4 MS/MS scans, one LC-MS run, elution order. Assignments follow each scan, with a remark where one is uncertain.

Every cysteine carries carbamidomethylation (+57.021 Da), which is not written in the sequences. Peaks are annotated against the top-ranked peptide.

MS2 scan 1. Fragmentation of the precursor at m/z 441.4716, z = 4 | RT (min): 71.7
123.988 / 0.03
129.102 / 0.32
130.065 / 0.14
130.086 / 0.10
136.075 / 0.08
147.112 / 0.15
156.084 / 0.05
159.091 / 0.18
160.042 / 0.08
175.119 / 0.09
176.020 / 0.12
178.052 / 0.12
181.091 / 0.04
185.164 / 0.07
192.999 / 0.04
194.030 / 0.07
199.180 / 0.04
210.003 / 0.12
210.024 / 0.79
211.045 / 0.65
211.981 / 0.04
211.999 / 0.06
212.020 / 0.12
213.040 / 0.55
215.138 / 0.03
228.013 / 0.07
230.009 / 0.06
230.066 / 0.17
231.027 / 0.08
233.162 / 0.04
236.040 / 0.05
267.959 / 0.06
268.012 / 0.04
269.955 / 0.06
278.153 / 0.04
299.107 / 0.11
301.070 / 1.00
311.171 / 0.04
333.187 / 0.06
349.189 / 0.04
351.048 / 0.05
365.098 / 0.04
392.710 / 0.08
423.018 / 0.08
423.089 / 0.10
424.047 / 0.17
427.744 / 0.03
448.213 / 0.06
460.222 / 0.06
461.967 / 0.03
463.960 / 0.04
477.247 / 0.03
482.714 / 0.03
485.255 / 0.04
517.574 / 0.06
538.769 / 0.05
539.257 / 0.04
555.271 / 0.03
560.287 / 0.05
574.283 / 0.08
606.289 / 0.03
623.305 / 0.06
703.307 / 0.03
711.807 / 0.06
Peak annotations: none made
Top hit: no peptide assigned

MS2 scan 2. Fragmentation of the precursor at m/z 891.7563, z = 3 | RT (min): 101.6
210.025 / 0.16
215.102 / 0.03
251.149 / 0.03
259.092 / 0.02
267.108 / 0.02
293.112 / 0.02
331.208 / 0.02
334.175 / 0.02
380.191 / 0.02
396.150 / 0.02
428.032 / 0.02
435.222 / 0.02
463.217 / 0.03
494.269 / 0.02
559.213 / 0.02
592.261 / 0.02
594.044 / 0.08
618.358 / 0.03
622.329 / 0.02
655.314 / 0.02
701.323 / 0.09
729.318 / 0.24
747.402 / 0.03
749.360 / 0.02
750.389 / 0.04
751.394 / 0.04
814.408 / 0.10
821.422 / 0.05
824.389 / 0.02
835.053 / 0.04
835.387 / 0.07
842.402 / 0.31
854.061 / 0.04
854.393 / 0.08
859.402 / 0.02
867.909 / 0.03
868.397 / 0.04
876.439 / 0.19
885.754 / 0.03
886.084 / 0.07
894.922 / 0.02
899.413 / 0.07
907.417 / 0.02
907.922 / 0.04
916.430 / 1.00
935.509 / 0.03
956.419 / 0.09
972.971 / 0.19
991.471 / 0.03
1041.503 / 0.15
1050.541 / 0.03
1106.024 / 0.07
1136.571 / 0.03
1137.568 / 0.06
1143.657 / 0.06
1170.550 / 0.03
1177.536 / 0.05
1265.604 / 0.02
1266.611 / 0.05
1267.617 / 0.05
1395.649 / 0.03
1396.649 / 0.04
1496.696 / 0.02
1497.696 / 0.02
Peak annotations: {"618.36": "y5", "747.40": "y6 +E", "876.44": "y7 +E", "991.47": "y8 +N[+0.9840]", "1177.54": "y9 +W", "867.91": "y14²⁺", "916.43": "y15²⁺ +P", "972.97": "y16²⁺ +I", "1041.50": "y17²⁺ +H", "1106.02": "y18²⁺ +E", "1170.55": "y19²⁺ +E", "835.05": "y20³⁺ +Y", "854.06": "y21³⁺ +G", "334.18": "b3 +LGY", "463.22": "b4 +E", "592.26": "b5 +E", "729.32": "b6 +H", "842.40": "b7 +I", "1496.70": "b13", "899.41": "b15²⁺ +WN[+0.9840]", "859.40": "y7-NH3", "907.42": "y15-H2O²⁺", "907.92": "y15-NH3²⁺", "824.39": "b7-H2O", "435.22": "a4", "701.32": "a6", "814.41": "a7", "885.75": "precursor-H2O³⁺", "886.08": "precursor-NH3³⁺", "251.15": "int. HI", "259.09": "int. EE", "267.11": "int. EH", "293.11": "int. YE", "380.19": "int. EHI", "396.15": "int. EEH", "559.21": "int. YEEH", "655.31": "int. PGQTRD", "835.39": "y20³⁺ 13C", "854.39": "y21³⁺ 13C", "1497.70": "b13 13C"}
Top hit: LGYEEHIPGQTRDWN[+0.9840]EELQTTR (98%)
Molecular formula: C115H173N33O41

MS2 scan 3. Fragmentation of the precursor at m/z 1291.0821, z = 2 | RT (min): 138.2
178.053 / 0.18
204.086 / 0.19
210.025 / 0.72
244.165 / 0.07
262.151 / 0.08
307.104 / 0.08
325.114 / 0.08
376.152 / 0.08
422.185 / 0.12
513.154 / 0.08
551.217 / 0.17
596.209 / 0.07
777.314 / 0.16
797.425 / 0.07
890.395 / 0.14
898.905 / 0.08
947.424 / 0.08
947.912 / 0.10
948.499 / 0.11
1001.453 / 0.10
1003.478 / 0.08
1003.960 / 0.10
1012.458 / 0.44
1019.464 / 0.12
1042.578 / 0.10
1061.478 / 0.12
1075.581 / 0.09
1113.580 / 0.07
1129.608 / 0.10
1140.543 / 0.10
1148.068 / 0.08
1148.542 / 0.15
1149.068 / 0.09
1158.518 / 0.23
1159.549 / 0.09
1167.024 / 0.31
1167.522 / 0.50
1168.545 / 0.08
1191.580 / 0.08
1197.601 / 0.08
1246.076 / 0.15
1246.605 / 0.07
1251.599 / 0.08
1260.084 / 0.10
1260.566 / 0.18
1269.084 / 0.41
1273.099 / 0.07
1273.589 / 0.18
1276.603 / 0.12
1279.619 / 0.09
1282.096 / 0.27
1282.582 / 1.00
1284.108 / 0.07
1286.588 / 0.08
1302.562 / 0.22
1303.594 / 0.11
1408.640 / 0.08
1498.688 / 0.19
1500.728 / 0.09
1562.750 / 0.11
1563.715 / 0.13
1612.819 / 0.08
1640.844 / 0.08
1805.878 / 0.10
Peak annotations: {"262.15": "y2 +SR", "422.19": "y3 +C", "551.22": "y4 +E", "777.31": "y6 +PE", "890.40": "y7 +L", "1019.46": "y8 +E", "1302.56": "y11 +PGE", "1498.69": "y13 +PV", "1167.02": "y20²⁺", "596.21": "b5", "1279.62": "b11", "1562.75": "b14 +PGE", "1001.45": "y8-H2O", "1061.48": "y18-NH3²⁺", "1158.52": "y20-NH3²⁺", "1282.10": "precursor-H2O²⁺", "1282.58": "precursor-NH3²⁺", "1167.52": "y20²⁺ 13C"}
Top hit: TFPPDLNFLPVPGEELPEECSR, carrying a calcium ion in place of two protons (+37.947 Da) at an undetermined site (40%); or other (60%)

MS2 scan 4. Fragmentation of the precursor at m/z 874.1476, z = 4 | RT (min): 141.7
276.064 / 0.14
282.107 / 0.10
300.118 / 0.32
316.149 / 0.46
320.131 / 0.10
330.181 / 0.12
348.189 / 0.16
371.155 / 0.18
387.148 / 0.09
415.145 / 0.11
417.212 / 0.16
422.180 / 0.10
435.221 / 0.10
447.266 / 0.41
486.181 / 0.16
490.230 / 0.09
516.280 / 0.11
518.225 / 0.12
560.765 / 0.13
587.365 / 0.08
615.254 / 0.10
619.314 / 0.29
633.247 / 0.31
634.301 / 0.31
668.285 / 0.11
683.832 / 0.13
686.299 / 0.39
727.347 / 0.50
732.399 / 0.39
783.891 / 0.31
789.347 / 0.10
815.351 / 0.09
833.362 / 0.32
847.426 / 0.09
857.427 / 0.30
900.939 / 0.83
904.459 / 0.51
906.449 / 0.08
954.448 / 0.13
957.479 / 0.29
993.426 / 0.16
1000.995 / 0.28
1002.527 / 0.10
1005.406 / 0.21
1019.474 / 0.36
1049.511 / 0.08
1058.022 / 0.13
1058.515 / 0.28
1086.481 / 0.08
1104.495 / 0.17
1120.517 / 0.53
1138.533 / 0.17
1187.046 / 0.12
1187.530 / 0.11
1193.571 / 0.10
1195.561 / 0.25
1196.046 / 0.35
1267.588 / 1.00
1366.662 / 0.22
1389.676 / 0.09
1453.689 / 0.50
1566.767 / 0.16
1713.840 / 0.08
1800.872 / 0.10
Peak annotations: {"447.27": "y4", "619.31": "y6 +GD", "732.40": "y7 +L", "847.43": "y8 +D", "1019.47": "y10 +DG", "1120.52": "y11 +T", "560.77": "y11²⁺", "1267.59": "y12 +F", "634.30": "y12²⁺", "1366.66": "y13 +V", "683.83": "y13²⁺", "1453.69": "y14 +S", "727.35": "y14²⁺", "1566.77": "y15 +L", "783.89": "y15²⁺", "1713.84": "y16 +F", "857.43": "y16²⁺", "1800.87": "y17 +S", "900.94": "y17²⁺", "957.48": "y18²⁺ +L", "1001.00": "y19²⁺ +S", "1058.02": "y20²⁺ +N", "1195.56": "y22²⁺ +DC", "316.15": "b3 +SLD", "615.25": "b6 +PSD", "686.30": "b7 +A", "833.36": "b8 +F", "1005.41": "b10 +N[+0.9840]G", "1104.50": "b11 +V", "1049.51": "y20-NH3²⁺", "1187.05": "y22-NH3²⁺", "668.29": "b7-H2O", "815.35": "b8-H2O", "1086.48": "b11-H2O", "276.06": "int. DC", "282.11": "int. DPS-H2O", "300.12": "int. DPS", "330.18": "int. LSF-H2O", "348.19": "int. LSF", "371.16": "int. PSDA", "387.15": "int. N[+0.9840]GVD", "415.15": "int. DPSD", "435.22": "int. SLSF", "518.23": "int. PSDAF", "633.25": "int. PSDAFN[+0.9840]", "1058.52": "y20²⁺ 13C"}
Top hit: SLDPSDAFN[+0.9840]GVDCNSLSFLSVFTDGDLGDSGKR (65%); or SLDPSDAFNGVDCN[+0.9840]SLSFLSVFTDGDLGDSGKR (30%)
The peaks do not settle the modification site.

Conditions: The study covers Homo sapiens and Mus musculus. The protease here was trypsin. Acquired on Q Exactive.